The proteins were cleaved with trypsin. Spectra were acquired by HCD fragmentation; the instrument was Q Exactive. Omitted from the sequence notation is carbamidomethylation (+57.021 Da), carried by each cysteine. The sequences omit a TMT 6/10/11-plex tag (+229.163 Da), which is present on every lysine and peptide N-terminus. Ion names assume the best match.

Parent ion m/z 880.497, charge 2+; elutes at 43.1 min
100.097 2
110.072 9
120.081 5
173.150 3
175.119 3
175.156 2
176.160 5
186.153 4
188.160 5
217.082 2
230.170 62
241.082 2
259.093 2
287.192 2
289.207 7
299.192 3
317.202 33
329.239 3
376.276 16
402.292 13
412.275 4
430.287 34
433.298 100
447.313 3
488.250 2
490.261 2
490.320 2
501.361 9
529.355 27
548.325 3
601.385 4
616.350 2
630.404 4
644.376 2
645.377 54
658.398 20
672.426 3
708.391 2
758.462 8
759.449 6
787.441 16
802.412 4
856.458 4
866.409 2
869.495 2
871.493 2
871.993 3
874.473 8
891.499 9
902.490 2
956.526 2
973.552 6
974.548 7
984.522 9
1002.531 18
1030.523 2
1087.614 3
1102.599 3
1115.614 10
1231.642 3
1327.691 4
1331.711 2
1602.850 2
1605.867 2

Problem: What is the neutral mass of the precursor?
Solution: Using (m/z − 1.00728) × 2, the mass is 1758.979 Da.

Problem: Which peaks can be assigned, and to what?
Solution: 217.082 -> int. ES, 230.170 -> cleaved tag, 241.082 -> int. EE-H2O, 259.093 -> int. EE, 289.207 -> a1, 317.202 -> b1, 376.276 -> y1, 402.292 -> a2, 412.275 -> b2-H2O, 430.287 -> b2, 433.298 -> y2, 501.361 -> a3, 529.355 -> b3, 548.325 -> y3, 630.404 -> a4, 645.377 -> y4, 658.398 -> b4, 758.462 -> y5, 759.449 -> a5, 787.441 -> b5, 856.458 -> b6-H2O, 869.495 -> y6-NH3, 871.493 -> p-H2O(2+), 871.993 -> p-H2O(2+) iso1, 874.473 -> b6, 956.526 -> y7-NH3, 973.552 -> y7, 974.548 -> y7 iso1, 984.522 -> b7-H2O, 1002.531 -> b7, 1087.614 -> a8, 1102.599 -> y8, 1115.614 -> b8, 1231.642 -> y9, 1327.691 -> b10

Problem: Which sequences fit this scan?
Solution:
* SLVEESQLPDGK - almost certain, 99%

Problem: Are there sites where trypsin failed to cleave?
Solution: No site was missed.

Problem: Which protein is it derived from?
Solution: Titin (Ttn, A2ASS6), residues 1805 to 1816.